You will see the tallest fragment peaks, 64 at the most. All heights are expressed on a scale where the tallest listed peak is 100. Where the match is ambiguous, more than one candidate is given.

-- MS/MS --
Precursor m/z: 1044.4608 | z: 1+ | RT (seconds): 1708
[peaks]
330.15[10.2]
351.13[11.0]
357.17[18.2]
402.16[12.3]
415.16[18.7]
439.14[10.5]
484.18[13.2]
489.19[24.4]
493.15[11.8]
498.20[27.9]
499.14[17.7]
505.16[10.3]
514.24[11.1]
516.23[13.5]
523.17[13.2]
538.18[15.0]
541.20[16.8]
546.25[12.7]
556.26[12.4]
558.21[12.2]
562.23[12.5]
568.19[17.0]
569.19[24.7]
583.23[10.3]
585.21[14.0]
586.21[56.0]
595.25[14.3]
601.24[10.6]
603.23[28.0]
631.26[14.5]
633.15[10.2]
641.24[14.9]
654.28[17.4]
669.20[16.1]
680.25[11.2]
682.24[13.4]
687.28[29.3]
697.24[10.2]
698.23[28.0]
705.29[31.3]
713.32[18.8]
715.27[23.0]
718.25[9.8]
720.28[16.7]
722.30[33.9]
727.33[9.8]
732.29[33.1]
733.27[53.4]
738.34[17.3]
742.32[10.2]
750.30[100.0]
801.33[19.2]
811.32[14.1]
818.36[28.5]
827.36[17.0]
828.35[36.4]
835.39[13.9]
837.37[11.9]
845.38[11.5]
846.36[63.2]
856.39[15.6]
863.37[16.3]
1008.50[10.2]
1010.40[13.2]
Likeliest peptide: STENGNFLY
Confidence: 99%
Modified residues: none
Precursor mass error: -2.4 ppm
Intensity explained: 39%
Backbone bonds with an ion: 6 of 8
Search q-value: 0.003
Protein: BLOC-3 complex member HPS1 (HPS1, Q92902)
Location: 73-81
Precursor neutral mass: 1043.454 Da
Order not shown by the fragments: S1-T2, N4-G5
Marked peaks:
556.26 y4
727.33 y6
856.39 y7
489.19 b5
603.23 b6
750.30 b7
863.37 b8
585.21 b6-H2O
586.21 b6-NH3
732.29 b7-H2O
733.27 b7-NH3
845.38 b8-H2O
846.36 b8-NH3
722.30 a7
835.39 a8
402.16 int. TENG

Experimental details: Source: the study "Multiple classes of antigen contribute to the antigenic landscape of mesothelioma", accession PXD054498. Derived from Homo sapiens. The sample: material: pleural effusion cells; clinical group: epithelioid malignant pleural mesothelioma; extract: HLA class I peptides (W6/32 immunoprecipitation). The peptides were not produced by a protease digestion step. Recorded on Bruker Daltonics timsTOF series.